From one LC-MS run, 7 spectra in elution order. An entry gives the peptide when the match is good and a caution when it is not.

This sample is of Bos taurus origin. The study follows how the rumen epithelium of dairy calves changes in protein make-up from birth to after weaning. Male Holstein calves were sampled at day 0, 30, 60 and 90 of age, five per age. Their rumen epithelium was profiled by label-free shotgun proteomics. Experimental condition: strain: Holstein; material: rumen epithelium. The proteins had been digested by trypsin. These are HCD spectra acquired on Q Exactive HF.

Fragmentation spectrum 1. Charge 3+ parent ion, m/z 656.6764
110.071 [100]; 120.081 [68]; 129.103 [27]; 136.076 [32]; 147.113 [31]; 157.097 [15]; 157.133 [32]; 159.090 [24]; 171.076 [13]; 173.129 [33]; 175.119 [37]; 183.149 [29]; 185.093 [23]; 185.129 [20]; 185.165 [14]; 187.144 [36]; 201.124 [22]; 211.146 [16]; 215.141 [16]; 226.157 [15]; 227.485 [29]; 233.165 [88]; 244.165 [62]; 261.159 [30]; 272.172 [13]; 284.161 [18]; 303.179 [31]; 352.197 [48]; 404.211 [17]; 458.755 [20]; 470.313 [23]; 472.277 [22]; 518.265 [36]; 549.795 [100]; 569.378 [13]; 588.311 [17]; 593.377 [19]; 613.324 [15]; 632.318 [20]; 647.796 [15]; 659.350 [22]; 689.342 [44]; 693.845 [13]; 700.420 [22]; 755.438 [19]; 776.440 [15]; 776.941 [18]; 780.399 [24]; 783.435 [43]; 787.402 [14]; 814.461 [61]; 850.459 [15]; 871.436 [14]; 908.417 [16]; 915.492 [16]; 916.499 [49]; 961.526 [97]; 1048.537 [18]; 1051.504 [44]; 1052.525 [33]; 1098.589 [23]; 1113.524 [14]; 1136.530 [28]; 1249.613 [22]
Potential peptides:
1) IIDRN(+0.98)GIHDLDNISFPK | 95%
Chemical formula: C87H138N24O28
Precursor error: -2.0 ppm
Cleavages seen: 9 of 16
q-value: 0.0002
Source protein: Proteasome subunit beta type-2 (PSMB2, Q5E9K0)
Protein positions: 182-198
Residues the ladder does not order: D3-N5, G6-I7, L10-D11, I13-F15
Peak labels:
110.071 [100] = immonium H; 120.081 [68] = immonium F; 129.103 [27] = y1-H2O; 136.076 [32] = n/a; 147.113 [31] = y1; 157.097 [15] = n/a; 157.133 [32] = n/a; 159.090 [24] = n/a; 171.076 [13] = n/a; 173.129 [33] = n/a; 175.119 [37] = n/a; 183.149 [29] = n/a; 185.093 [23] = n/a; 185.129 [20] = n/a; 185.165 [14] = n/a; 187.144 [36] = n/a; 201.124 [22] = n/a; 211.146 [16] = n/a; 215.141 [16] = n/a; 226.157 [15] = y2-H2O; 227.485 [29] = n/a; 233.165 [88] = n/a; 244.165 [62] = y2; 261.159 [30] = n/a; 272.172 [13] = n/a; 284.161 [18] = n/a; 303.179 [31] = n/a; 352.197 [48] = n/a; 404.211 [17] = n/a; 458.755 [20] = n/a; 470.313 [23] = n/a; 472.277 [22] = n/a; 518.265 [36] = b9++; 549.795 [100] = n/a; 569.378 [13] = n/a; 588.311 [17] = n/a; 593.377 [19] = n/a; 613.324 [15] = b5; 632.318 [20] = b11++; 647.796 [15] = n/a; 659.350 [22] = n/a; 689.342 [44] = b12++; 693.845 [13] = n/a; 700.420 [22] = n/a; 755.438 [19] = a7; 776.440 [15] = n/a; 776.941 [18] = n/a; 780.399 [24] = b14-H2O++; 783.435 [43] = b7; 787.402 [14] = n/a; 814.461 [61] = n/a; 850.459 [15] = n/a; 871.436 [14] = y15++; 908.417 [16] = n/a; 915.492 [16] = y8-H2O; 916.499 [49] = n/a; 961.526 [97] = n/a; 1048.537 [18] = y9; 1051.504 [44] = n/a; 1052.525 [33] = n/a; 1098.589 [23] = n/a; 1113.524 [14] = n/a; 1136.530 [28] = n/a; 1249.613 [22] = n/a

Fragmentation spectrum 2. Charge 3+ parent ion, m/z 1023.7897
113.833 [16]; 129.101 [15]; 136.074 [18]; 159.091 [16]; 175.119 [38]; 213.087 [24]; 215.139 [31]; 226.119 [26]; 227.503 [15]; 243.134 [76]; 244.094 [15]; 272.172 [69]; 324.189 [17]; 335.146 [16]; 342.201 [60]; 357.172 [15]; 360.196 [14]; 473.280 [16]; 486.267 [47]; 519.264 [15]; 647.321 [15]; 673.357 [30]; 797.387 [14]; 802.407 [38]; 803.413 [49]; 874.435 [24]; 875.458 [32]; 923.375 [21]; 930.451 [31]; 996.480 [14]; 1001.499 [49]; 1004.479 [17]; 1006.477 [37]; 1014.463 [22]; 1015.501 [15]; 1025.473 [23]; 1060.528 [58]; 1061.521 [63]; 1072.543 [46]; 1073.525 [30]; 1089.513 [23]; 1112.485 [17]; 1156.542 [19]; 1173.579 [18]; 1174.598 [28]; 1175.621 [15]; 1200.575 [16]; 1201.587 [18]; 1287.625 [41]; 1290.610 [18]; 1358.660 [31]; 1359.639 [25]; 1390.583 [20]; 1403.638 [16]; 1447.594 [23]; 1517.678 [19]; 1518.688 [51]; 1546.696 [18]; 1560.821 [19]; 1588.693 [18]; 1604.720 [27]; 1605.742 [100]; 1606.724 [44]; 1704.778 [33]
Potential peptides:
1) KKQEDADQDMMMAGMASQAAQEAEINAR picked at isotope +1 | 85%
Chemical formula: C121H202N38O47S4
Cleavages seen: 13 of 27
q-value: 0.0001
Source protein: Laminin subunit gamma-1 (LAMC1, F1MD77)
Protein positions: 1476-1503
Residues the ladder does not order: Q3-A13, G14-M15, A23-E24, N26-A27
Peak labels:
113.833 [16] = n/a; 129.101 [15] = b2++; 136.074 [18] = n/a; 159.091 [16] = n/a; 175.119 [38] = y1; 213.087 [24] = n/a; 215.139 [31] = n/a; 226.119 [26] = n/a; 227.503 [15] = n/a; 243.134 [76] = n/a; 244.094 [15] = n/a; 272.172 [69] = n/a; 324.189 [17] = n/a; 335.146 [16] = n/a; 342.201 [60] = n/a; 357.172 [15] = EIN internal; 360.196 [14] = y3; 473.280 [16] = y4; 486.267 [47] = n/a; 519.264 [15] = n/a; 647.321 [15] = n/a; 673.357 [30] = y6; 797.387 [14] = b7-H2O; 802.407 [38] = y7; 803.413 [49] = y7 M+1; 874.435 [24] = n/a; 875.458 [32] = n/a; 923.375 [21] = n/a; 930.451 [31] = y8; 996.480 [14] = n/a; 1001.499 [49] = y9; 1004.479 [17] = n/a; 1006.477 [37] = n/a; 1014.463 [22] = n/a; 1015.501 [15] = n/a; 1025.473 [23] = n/a; 1060.528 [58] = n/a; 1061.521 [63] = n/a; 1072.543 [46] = y10; 1073.525 [30] = n/a; 1089.513 [23] = n/a; 1112.485 [17] = n/a; 1156.542 [19] = n/a; 1173.579 [18] = n/a; 1174.598 [28] = n/a; 1175.621 [15] = n/a; 1200.575 [16] = y11; 1201.587 [18] = y11 M+1; 1287.625 [41] = y12; 1290.610 [18] = n/a; 1358.660 [31] = y13; 1359.639 [25] = n/a; 1390.583 [20] = n/a; 1403.638 [16] = n/a; 1447.594 [23] = b27++; 1517.678 [19] = n/a; 1518.688 [51] = n/a; 1546.696 [18] = y15; 1560.821 [19] = n/a; 1588.693 [18] = n/a; 1604.720 [27] = n/a; 1605.742 [100] = n/a; 1606.724 [44] = n/a; 1704.778 [33] = n/a

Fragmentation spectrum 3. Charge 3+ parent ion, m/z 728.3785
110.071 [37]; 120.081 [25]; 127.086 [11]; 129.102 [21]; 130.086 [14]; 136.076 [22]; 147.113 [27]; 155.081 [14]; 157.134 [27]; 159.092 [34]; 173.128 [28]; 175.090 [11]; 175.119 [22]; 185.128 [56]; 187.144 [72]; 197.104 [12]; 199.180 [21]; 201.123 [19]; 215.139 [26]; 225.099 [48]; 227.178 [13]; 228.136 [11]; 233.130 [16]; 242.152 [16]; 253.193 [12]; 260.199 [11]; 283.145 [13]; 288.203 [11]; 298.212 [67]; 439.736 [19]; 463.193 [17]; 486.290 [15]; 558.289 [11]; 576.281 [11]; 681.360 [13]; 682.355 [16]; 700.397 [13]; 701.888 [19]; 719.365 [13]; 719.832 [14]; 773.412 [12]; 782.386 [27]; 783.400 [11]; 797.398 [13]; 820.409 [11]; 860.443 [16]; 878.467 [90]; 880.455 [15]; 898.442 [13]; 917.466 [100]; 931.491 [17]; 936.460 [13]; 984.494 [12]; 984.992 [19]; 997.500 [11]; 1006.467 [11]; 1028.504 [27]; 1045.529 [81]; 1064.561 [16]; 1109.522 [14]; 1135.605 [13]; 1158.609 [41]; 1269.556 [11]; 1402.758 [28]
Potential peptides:
1) TLSLQFVHHIC(+57.02)VTC(+57.02)PEIK picked at isotope +1 | 75%
Peak labels:
110.071 [37] = immonium H; 120.081 [25] = immonium F; 127.086 [11] = n/a; 129.102 [21] = y1-H2O; 130.086 [14] = y1-NH3; 136.076 [22] = n/a; 147.113 [27] = y1; 155.081 [14] = n/a; 157.134 [27] = n/a; 159.092 [34] = n/a; 173.128 [28] = n/a; 175.090 [11] = n/a; 175.119 [22] = n/a; 185.128 [56] = n/a; 187.144 [72] = a2; 197.104 [12] = n/a; 199.180 [21] = n/a; 201.123 [19] = n/a; 215.139 [26] = b2; 225.099 [48] = n/a; 227.178 [13] = n/a; 228.136 [11] = n/a; 233.130 [16] = n/a; 242.152 [16] = n/a; 253.193 [12] = n/a; 260.199 [11] = y2; 283.145 [13] = n/a; 288.203 [11] = n/a; 298.212 [67] = n/a; 439.736 [19] = n/a; 463.193 [17] = n/a; 486.290 [15] = y4; 558.289 [11] = n/a; 576.281 [11] = n/a; 681.360 [13] = n/a; 682.355 [16] = n/a; 700.397 [13] = n/a; 701.888 [19] = n/a; 719.365 [13] = n/a; 719.832 [14] = n/a; 773.412 [12] = n/a; 782.386 [27] = n/a; 783.400 [11] = n/a; 797.398 [13] = n/a; 820.409 [11] = y13++; 860.443 [16] = n/a; 878.467 [90] = n/a; 880.455 [15] = n/a; 898.442 [13] = n/a; 917.466 [100] = n/a; 931.491 [17] = n/a; 936.460 [13] = n/a; 984.494 [12] = y16++; 984.992 [19] = y16++ M+1; 997.500 [11] = n/a; 1006.467 [11] = y8; 1028.504 [27] = n/a; 1045.529 [81] = n/a; 1064.561 [16] = n/a; 1109.522 [14] = n/a; 1135.605 [13] = n/a; 1158.609 [41] = n/a; 1269.556 [11] = n/a; 1402.758 [28] = n/a

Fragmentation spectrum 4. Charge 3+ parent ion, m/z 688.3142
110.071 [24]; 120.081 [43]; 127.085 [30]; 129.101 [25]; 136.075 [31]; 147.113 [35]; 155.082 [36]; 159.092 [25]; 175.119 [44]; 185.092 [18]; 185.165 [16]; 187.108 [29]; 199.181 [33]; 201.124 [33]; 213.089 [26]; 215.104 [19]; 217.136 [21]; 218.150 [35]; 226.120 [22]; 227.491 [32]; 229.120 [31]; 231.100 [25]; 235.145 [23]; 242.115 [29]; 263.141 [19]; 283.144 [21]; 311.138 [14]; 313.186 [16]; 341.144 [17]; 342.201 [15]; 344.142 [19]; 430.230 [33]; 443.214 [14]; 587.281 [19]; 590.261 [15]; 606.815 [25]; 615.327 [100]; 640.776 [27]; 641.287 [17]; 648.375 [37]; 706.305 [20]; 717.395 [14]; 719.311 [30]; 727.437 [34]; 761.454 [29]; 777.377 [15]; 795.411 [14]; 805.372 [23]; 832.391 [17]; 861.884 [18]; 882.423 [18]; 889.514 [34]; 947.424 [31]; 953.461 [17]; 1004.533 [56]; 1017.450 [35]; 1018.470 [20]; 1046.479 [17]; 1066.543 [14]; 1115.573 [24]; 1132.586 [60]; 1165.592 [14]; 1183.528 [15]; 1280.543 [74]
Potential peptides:
1) GPSVDVEVPDVDLEC(+57.02)PDAK with a sodium ion in place of a proton (+21.982 Da) (unlocalised) | 90%
Source protein: AHNAK nucleoprotein (AHNAK, A0A3Q1NE82)
Peak labels:
110.071 [24] = n/a; 120.081 [43] = n/a; 127.085 [30] = a2; 129.101 [25] = y1-H2O; 136.075 [31] = n/a; 147.113 [35] = y1; 155.082 [36] = b2; 159.092 [25] = n/a; 175.119 [44] = n/a; 185.092 [18] = n/a; 185.165 [16] = n/a; 187.108 [29] = n/a; 199.181 [33] = n/a; 201.124 [33] = y2-NH3; 213.089 [26] = n/a; 215.104 [19] = n/a; 217.136 [21] = n/a; 218.150 [35] = y2; 226.120 [22] = n/a; 227.491 [32] = n/a; 229.120 [31] = n/a; 231.100 [25] = n/a; 235.145 [23] = n/a; 242.115 [29] = b3; 263.141 [19] = n/a; 283.144 [21] = n/a; 311.138 [14] = n/a; 313.186 [16] = n/a; 341.144 [17] = n/a; 342.201 [15] = n/a; 344.142 [19] = n/a; 430.230 [33] = y4; 443.214 [14] = DVDL internal; 587.281 [19] = n/a; 590.261 [15] = y5; 606.815 [25] = n/a; 615.327 [100] = n/a; 640.776 [27] = n/a; 641.287 [17] = n/a; 648.375 [37] = n/a; 706.305 [20] = b7; 717.395 [14] = n/a; 719.311 [30] = y6; 727.437 [34] = n/a; 761.454 [29] = n/a; 777.377 [15] = a8; 795.411 [14] = n/a; 805.372 [23] = b8; 832.391 [17] = y7; 861.884 [18] = y15++; 882.423 [18] = n/a; 889.514 [34] = n/a; 947.424 [31] = y8; 953.461 [17] = n/a; 1004.533 [56] = n/a; 1017.450 [35] = b10; 1018.470 [20] = n/a; 1046.479 [17] = y9; 1066.543 [14] = n/a; 1115.573 [24] = n/a; 1132.586 [60] = n/a; 1165.592 [14] = n/a; 1183.528 [15] = n/a; 1280.543 [74] = n/a

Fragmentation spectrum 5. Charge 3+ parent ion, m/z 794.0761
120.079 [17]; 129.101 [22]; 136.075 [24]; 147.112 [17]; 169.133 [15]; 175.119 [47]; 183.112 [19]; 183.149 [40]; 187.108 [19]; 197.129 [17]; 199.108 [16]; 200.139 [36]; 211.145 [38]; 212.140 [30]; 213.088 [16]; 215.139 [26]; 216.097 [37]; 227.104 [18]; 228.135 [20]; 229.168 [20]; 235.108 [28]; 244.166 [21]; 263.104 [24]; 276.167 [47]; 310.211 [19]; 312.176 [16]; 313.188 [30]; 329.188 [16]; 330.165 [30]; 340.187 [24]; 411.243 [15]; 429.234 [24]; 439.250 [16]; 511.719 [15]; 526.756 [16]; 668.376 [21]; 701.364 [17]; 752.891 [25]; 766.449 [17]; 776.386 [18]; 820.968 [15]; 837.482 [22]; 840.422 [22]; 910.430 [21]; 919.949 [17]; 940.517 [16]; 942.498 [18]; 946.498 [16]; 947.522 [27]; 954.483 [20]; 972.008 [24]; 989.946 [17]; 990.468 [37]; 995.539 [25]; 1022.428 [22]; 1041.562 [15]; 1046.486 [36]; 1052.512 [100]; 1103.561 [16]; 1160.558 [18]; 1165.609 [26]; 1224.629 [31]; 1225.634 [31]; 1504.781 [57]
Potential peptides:
1) LTDVILEADQNDSQALELVHR picked at isotope +1 | 55%
2) LTDVILEADQN(+0.98)DSQALELVHR | 15%
3) LTDVILEADQNDSQ(+0.98)ALELVHR | 10%
4) LTDVILEADQ(+0.98)NDSQALELVHR | 5%
Source protein: Inositol-tetrakisphosphate 1-kinase (ITPK1, P0C0T1)
Protein positions: 60-80
Peak labels (top candidate):
120.079 [17] = n/a; 129.101 [22] = n/a; 136.075 [24] = n/a; 147.112 [17] = n/a; 169.133 [15] = n/a; 175.119 [47] = y1; 183.112 [19] = n/a; 183.149 [40] = n/a; 187.108 [19] = n/a; 197.129 [17] = b2-H2O; 199.108 [16] = n/a; 200.139 [36] = n/a; 211.145 [38] = n/a; 212.140 [30] = n/a; 213.088 [16] = n/a; 215.139 [26] = b2; 216.097 [37] = n/a; 227.104 [18] = n/a; 228.135 [20] = n/a; 229.168 [20] = n/a; 235.108 [28] = n/a; 244.166 [21] = n/a; 263.104 [24] = n/a; 276.167 [47] = n/a; 310.211 [19] = n/a; 312.176 [16] = y2; 313.188 [30] = n/a; 329.188 [16] = n/a; 330.165 [30] = b3; 340.187 [24] = n/a; 411.243 [15] = y3; 429.234 [24] = b4; 439.250 [16] = n/a; 511.719 [15] = n/a; 526.756 [16] = n/a; 668.376 [21] = n/a; 701.364 [17] = n/a; 752.891 [25] = n/a; 766.449 [17] = y6; 776.386 [18] = n/a; 820.968 [15] = n/a; 837.482 [22] = y7; 840.422 [22] = n/a; 910.430 [21] = n/a; 919.949 [17] = n/a; 940.517 [16] = n/a; 942.498 [18] = n/a; 946.498 [16] = n/a; 947.522 [27] = n/a; 954.483 [20] = n/a; 972.008 [24] = n/a; 989.946 [17] = n/a; 990.468 [37] = n/a; 995.539 [25] = n/a; 1022.428 [22] = n/a; 1041.562 [15] = n/a; 1046.486 [36] = n/a; 1052.512 [100] = n/a; 1103.561 [16] = n/a; 1160.558 [18] = n/a; 1165.609 [26] = n/a; 1224.629 [31] = n/a; 1225.634 [31] = n/a; 1504.781 [57] = n/a

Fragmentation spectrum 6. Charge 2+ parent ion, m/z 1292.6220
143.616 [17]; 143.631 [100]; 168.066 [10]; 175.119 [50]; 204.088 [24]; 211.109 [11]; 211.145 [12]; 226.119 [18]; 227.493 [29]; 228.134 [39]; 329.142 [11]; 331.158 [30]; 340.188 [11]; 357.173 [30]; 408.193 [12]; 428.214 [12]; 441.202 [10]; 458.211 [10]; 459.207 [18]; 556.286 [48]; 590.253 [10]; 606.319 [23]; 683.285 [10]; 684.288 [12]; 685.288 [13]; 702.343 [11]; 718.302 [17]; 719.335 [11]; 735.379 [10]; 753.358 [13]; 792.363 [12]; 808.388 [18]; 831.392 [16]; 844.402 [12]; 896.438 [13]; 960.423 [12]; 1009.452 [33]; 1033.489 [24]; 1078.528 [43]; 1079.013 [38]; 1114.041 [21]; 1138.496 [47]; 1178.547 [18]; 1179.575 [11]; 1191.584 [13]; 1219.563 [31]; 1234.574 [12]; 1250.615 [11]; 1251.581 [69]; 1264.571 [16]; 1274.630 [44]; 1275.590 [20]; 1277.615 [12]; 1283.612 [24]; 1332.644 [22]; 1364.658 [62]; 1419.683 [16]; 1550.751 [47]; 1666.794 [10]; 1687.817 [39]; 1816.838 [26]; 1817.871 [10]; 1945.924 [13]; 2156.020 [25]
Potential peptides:
1) VQEAPIEEHWIIEC(+57.02)NEGVFQR picked at isotope +1 | 99%
Chemical formula: C114H171N31O36S
Cleavages seen: 12 of 20
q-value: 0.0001
Source protein: Guanidinoacetate N-methyltransferase (GAMT, Q2TBQ3)
Protein positions: 78-98
Residues the ladder does not order: V1-Q2, P5-E7, C14-N15, E16-Q20
Peak labels:
143.616 [17] = n/a; 143.631 [100] = n/a; 168.066 [10] = n/a; 175.119 [50] = y1; 204.088 [24] = n/a; 211.109 [11] = b2-NH3; 211.145 [12] = PI internal; 226.119 [18] = n/a; 227.493 [29] = n/a; 228.134 [39] = b2; 329.142 [11] = n/a; 331.158 [30] = n/a; 340.188 [11] = PIE internal; 357.173 [30] = b3; 408.193 [12] = n/a; 428.214 [12] = b4; 441.202 [10] = n/a; 458.211 [10] = n/a; 459.207 [18] = n/a; 556.286 [48] = n/a; 590.253 [10] = n/a; 606.319 [23] = n/a; 683.285 [10] = n/a; 684.288 [12] = n/a; 685.288 [13] = n/a; 702.343 [11] = n/a; 718.302 [17] = n/a; 719.335 [11] = n/a; 735.379 [10] = y6; 753.358 [13] = n/a; 792.363 [12] = PIEEHW internal; 808.388 [18] = n/a; 831.392 [16] = n/a; 844.402 [12] = y13++; 896.438 [13] = b8; 960.423 [12] = n/a; 1009.452 [33] = y8; 1033.489 [24] = b9; 1078.528 [43] = y17++; 1079.013 [38] = n/a; 1114.041 [21] = y18++; 1138.496 [47] = y9; 1178.547 [18] = y19++; 1179.575 [11] = n/a; 1191.584 [13] = a10; 1219.563 [31] = b10; 1234.574 [12] = y10-NH3; 1250.615 [11] = n/a; 1251.581 [69] = y10; 1264.571 [16] = n/a; 1274.630 [44] = n/a; 1275.590 [20] = n/a; 1277.615 [12] = n/a; 1283.612 [24] = prec-NH3++; 1332.644 [22] = b11; 1364.658 [62] = y11; 1419.683 [16] = n/a; 1550.751 [47] = y12; 1666.794 [10] = n/a; 1687.817 [39] = y13; 1816.838 [26] = y14; 1817.871 [10] = n/a; 1945.924 [13] = n/a; 2156.020 [25] = y17

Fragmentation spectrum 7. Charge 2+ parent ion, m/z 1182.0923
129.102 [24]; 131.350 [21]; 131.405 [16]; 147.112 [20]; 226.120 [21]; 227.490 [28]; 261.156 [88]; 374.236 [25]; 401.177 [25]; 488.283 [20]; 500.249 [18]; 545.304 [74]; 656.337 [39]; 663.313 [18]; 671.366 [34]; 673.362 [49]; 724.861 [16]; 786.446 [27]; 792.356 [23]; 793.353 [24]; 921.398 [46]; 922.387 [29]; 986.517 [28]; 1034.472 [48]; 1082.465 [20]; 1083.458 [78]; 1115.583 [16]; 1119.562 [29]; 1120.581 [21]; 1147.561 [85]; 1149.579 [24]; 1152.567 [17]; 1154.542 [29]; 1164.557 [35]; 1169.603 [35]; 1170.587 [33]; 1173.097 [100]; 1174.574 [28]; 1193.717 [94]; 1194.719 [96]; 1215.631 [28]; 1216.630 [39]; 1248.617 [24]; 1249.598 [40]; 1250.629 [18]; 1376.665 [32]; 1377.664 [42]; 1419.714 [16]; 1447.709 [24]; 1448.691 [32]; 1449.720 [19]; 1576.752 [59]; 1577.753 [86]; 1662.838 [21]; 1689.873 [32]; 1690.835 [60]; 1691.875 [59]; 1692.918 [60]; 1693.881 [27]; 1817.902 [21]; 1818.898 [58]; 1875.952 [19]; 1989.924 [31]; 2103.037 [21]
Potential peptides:
1) ERDVYEELLTQ(+0.98)AEIQGNINK | 75%
2) ERDVYEELLTQAEIQGNINK picked at isotope +1 | 20%
Source protein: Ras GTPase-activating-like protein IQGAP1 (IQGAP1, A0A3Q1MIB0)
Protein positions: 283-302
Peak labels (top candidate):
129.102 [24] = y1-H2O; 131.350 [21] = n/a; 131.405 [16] = n/a; 147.112 [20] = y1; 226.120 [21] = n/a; 227.490 [28] = n/a; 261.156 [88] = y2; 374.236 [25] = y3; 401.177 [25] = b3; 488.283 [20] = y4; 500.249 [18] = b4; 545.304 [74] = y5; 656.337 [39] = y6-NH3; 663.313 [18] = b5; 671.366 [34] = n/a; 673.362 [49] = y6; 724.861 [16] = b12++; 786.446 [27] = y7; 792.356 [23] = b6; 793.353 [24] = n/a; 921.398 [46] = b7; 922.387 [29] = n/a; 986.517 [28] = y9; 1034.472 [48] = b8; 1082.465 [20] = n/a; 1083.458 [78] = n/a; 1115.583 [16] = y10; 1119.562 [29] = n/a; 1120.581 [21] = n/a; 1147.561 [85] = b9; 1149.579 [24] = n/a; 1152.567 [17] = n/a; 1154.542 [29] = n/a; 1164.557 [35] = n/a; 1169.603 [35] = n/a; 1170.587 [33] = n/a; 1173.097 [100] = prec-H2O++; 1174.574 [28] = n/a; 1193.717 [94] = n/a; 1194.719 [96] = n/a; 1215.631 [28] = n/a; 1216.630 [39] = y11; 1248.617 [24] = b10; 1249.598 [40] = n/a; 1250.629 [18] = n/a; 1376.665 [32] = n/a; 1377.664 [42] = b11; 1419.714 [16] = n/a; 1447.709 [24] = n/a; 1448.691 [32] = b12; 1449.720 [19] = n/a; 1576.752 [59] = n/a; 1577.753 [86] = b13; 1662.838 [21] = n/a; 1689.873 [32] = n/a; 1690.835 [60] = b14; 1691.875 [59] = n/a; 1692.918 [60] = n/a; 1693.881 [27] = n/a; 1817.902 [21] = n/a; 1818.898 [58] = b15; 1875.952 [19] = n/a; 1989.924 [31] = b17; 2103.037 [21] = b18